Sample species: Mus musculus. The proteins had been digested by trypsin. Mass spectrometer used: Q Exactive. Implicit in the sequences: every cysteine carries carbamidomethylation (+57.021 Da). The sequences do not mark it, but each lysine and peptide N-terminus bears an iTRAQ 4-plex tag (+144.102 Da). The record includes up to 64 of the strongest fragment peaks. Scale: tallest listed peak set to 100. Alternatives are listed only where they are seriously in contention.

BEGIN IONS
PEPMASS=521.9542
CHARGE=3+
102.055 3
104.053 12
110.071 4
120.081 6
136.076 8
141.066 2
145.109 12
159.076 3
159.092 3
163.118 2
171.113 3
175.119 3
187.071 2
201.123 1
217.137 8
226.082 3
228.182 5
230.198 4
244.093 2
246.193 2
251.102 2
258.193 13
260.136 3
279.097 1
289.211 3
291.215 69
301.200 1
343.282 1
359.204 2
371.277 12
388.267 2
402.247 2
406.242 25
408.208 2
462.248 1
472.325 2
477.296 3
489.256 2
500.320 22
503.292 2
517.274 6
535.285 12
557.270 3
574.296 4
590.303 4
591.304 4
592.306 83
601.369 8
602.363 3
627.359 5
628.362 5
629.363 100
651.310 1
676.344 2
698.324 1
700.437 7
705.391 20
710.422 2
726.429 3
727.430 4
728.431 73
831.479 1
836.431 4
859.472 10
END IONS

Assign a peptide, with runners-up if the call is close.
LIEEVMIGEDK
Estimated probability: 99%
Could also be: none close

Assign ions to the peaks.
m/z 629.363: b4
m/z 592.306: y4
m/z 728.431: b5
m/z 291.215: y1
m/z 406.242: y2
m/z 500.320: b3
m/z 705.391: y5
m/z 258.193: b1
m/z 104.053: imm. M
m/z 371.277: b2
m/z 145.109: whole tag
m/z 535.285: y3
m/z 859.472: b6
m/z 601.369: a4
m/z 700.437: a5
m/z 517.274: y3-H2O
m/z 574.296: y4-H2O
m/z 836.431: y6
m/z 230.198: a1
m/z 159.076: int GE-CO
m/z 171.113: int IG
m/z 102.055: imm. E
m/z 472.325: a3
m/z 187.071: int GE
m/z 710.422: b5-H2O
m/z 343.282: a2
m/z 831.479: a6

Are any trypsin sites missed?
No, none.

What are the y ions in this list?
y1, y2, y3, y4, y5 and y6.

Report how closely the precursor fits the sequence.
Theoretical m/z 521.9563; mass error -3.9 ppm.